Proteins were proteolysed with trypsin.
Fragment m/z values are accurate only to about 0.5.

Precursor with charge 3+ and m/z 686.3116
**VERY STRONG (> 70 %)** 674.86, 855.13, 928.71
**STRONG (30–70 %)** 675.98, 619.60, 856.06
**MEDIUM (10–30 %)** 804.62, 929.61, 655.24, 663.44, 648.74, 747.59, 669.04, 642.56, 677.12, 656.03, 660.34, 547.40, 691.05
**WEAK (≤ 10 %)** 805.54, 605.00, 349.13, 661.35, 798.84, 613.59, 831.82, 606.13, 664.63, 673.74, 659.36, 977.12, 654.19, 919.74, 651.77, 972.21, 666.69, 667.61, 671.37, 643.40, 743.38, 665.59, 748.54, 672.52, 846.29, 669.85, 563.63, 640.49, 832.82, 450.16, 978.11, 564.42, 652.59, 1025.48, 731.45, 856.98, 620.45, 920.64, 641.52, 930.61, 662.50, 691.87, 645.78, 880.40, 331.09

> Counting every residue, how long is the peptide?
It contains 18 residues.

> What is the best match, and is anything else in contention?
NSFTNLATDNVHHSENTR, probability 90%

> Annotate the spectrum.
mz,ion
331.09,b3-18
349.13,b3
450.16,b4
547.40,y9(2+)
605.00,y10(2+)
619.60,y16(3+)
648.74,b12-18(2+) or y17(3+)
655.24,y11(2+)
659.36,b6-18
660.34,b6-17
691.05,y12(2+)
743.38,y6
747.59,y13(2+)
804.62,y14(2+)
855.13,y15(2+)
880.40,y7
928.71,y16(2+)

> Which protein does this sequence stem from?
Matrixin (NCTC8184_01257, A0AB38VM93, Streptococcus agalactiae), residues 76 to 93 (not unique: other genes encoding it, 1).

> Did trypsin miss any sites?
None present.

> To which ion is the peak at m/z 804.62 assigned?
The identity of the m/z 804.62 peak is y14(2+): the last 14 residues (NLATDNVHHSENTR), charge 2+.